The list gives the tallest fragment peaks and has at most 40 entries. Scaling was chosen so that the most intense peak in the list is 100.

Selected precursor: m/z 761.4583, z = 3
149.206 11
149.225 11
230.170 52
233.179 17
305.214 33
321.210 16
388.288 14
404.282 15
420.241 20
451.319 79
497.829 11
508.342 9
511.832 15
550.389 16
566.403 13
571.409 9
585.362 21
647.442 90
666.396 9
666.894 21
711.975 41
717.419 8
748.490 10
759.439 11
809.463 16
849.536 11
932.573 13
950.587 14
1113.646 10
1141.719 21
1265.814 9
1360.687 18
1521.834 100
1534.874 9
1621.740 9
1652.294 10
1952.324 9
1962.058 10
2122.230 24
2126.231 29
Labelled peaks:
451.32 y1 +K[TMTpro]
550.39 y2 +V
647.44 y3 +P
748.49 y4 +T
849.54 y5 +T
950.59 y6 +T
1113.65 y7 +Y
420.24 b1 +[TMTpro]-D
511.83 b4 2+ +GK[TMTpro]I
585.36 b5 2+ +F
666.89 b6 2+ +Y
717.42 b7 2+ +T
1534.87 b8 +T
932.57 y6-H2O
809.46 b9-H2O 2+
305.21 whole tag
Putative peptide: [TMTpro]-DGK[TMTpro]IFYTTTPVK[TMTpro] [high]
Mods: a TMTpro tag on the N-terminus, a TMTpro tag on K3 and a TMTpro tag on K12; Molecular formula: C88[13C]21H175N17[15N]6O28; Protein match: Endoribonuclease LACTB2 (Lactb2, Q99KR3); Residues: 271-282; Taxon: Mus musculus; Observed mass: 2281.353 Da

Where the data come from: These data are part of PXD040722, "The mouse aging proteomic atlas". Sample species: Mus musculus. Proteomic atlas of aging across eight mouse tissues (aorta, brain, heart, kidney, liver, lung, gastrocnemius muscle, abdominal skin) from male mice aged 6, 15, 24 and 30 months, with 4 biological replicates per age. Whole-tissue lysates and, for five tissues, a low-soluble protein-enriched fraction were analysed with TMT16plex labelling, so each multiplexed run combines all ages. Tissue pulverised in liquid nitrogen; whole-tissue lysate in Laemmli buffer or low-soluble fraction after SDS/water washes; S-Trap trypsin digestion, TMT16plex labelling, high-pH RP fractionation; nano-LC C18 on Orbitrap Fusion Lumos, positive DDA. Conditions of this sample: strain: C57BL/6J; genotype: wild type; mixed in run: ages 6, 15, 24 and 30 months. Cleaved with trypsin. Run on Orbitrap Fusion Lumos.